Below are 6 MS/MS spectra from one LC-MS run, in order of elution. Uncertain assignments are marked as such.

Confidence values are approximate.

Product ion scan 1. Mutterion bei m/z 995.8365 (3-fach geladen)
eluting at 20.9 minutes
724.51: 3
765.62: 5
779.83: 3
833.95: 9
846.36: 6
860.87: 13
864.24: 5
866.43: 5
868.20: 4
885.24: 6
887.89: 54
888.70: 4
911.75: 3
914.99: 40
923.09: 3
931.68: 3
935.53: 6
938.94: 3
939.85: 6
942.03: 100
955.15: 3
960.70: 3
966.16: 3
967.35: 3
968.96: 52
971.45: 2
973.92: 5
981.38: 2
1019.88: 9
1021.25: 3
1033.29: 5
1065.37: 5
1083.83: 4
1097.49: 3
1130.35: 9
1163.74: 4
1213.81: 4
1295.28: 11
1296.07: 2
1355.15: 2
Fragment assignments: no ion series assigned
Potential peptides: not identified
Precursor neutral mass: 2984.488 Da

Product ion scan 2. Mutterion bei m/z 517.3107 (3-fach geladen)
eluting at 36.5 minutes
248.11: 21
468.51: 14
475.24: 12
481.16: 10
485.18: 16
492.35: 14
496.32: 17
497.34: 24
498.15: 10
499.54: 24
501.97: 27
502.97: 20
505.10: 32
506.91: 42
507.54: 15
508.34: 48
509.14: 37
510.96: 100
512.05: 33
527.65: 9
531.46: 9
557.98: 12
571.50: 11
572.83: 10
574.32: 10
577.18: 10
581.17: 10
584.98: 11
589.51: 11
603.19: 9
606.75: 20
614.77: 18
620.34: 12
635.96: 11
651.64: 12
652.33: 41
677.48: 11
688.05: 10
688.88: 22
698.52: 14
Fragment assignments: no ion series assigned
Potential peptides: none found
Precursor neutral mass: 1548.910 Da

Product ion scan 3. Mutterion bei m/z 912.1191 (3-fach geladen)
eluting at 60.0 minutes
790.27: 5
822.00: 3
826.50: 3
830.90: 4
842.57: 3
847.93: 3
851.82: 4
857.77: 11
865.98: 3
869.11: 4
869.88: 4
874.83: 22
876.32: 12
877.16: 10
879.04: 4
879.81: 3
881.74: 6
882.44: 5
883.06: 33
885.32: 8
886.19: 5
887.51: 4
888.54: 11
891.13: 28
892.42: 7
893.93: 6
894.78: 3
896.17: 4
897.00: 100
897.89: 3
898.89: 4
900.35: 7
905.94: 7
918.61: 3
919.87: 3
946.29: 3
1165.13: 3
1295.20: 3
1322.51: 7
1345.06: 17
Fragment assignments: no ion series assigned
Potential peptides: no peptide assigned
Precursor neutral mass: 2733.335 Da

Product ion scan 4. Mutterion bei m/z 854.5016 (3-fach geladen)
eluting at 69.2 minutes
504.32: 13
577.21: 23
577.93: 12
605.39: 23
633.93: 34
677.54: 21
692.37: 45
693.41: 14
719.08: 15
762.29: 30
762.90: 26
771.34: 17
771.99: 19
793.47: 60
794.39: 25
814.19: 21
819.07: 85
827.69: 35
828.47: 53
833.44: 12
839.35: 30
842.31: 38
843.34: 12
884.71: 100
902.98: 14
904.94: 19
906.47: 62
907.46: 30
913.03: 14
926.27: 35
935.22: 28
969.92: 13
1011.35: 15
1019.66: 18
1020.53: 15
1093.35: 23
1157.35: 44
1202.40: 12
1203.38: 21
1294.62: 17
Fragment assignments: no ion series assigned
Potential peptides: unassigned
Precursor neutral mass: 2560.483 Da

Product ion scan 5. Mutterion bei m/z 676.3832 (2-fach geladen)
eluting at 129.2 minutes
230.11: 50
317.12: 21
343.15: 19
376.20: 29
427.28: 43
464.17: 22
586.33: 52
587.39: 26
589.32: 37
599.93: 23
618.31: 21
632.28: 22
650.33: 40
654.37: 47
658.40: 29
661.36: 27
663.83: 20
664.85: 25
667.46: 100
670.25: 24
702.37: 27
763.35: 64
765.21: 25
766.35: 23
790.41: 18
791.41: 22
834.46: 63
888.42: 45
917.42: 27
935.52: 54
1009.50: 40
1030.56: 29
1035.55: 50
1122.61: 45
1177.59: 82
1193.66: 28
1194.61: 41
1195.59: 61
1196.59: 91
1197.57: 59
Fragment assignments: no ion series assigned
Potential peptides: unknown
Precursor neutral mass: 1350.752 Da

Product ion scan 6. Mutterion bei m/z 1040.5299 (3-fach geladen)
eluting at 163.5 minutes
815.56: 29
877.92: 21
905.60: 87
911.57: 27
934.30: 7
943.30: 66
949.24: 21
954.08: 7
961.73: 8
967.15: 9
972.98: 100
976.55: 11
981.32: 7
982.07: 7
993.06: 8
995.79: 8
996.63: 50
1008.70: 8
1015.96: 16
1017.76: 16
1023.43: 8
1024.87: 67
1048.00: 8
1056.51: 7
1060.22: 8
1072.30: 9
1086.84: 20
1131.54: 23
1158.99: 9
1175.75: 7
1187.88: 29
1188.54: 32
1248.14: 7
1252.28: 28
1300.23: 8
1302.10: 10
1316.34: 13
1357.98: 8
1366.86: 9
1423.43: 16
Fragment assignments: no ion series assigned
Potential peptides: none found
Precursor neutral mass: 3118.568 Da

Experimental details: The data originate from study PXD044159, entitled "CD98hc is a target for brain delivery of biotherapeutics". Sample organism: Homo sapiens. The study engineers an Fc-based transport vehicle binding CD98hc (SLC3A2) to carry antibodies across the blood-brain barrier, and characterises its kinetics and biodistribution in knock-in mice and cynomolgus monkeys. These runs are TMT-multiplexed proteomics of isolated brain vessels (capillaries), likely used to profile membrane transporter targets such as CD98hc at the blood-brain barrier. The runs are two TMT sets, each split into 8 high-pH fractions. Protein cleavage by trypsin. Fragmentation by CID; spectra measured on Orbitrap Fusion. Fragment tolerance: 0.5 m/z.